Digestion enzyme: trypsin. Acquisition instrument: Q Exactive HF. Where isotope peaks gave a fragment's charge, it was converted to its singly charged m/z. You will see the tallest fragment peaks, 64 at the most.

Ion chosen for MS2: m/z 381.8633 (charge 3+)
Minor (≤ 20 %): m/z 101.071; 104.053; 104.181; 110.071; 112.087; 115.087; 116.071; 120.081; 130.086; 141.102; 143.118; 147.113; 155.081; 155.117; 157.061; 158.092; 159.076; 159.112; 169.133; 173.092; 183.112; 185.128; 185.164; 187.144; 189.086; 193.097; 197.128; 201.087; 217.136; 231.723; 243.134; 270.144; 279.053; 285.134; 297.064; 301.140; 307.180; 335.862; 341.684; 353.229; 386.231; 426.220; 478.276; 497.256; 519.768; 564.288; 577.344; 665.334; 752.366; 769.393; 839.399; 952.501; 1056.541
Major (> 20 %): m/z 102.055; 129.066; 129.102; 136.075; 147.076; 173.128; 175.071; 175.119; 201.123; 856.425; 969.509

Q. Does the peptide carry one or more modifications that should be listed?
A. No modification to report.

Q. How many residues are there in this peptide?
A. It has 10 residues.

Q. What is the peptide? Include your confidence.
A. SSISSTSYRR, 99%

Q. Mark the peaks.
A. 112.087 -> imm. R-NH3, 136.075 -> imm. Y, 147.076 -> a2+, 157.061 -> b2-H2O+, 158.092 -> y1-NH3+, 173.128 -> SI-CO internal, 175.071 -> b2+, 175.119 -> y1+, 183.112 -> SI-H2O internal, 189.086 -> ST internal, 201.123 -> SI internal, 270.144 -> b3-H2O+, 341.684 -> y5++, 519.768 -> y9-H2O++, 564.288 -> y4-NH3+, 665.334 -> y5-NH3+, 752.366 -> y6-NH3+, 769.393 -> y6+, 839.399 -> y7-NH3+, 856.425 -> y7+, 969.509 -> y8+, 1056.541 -> y9+

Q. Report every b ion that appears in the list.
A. b2.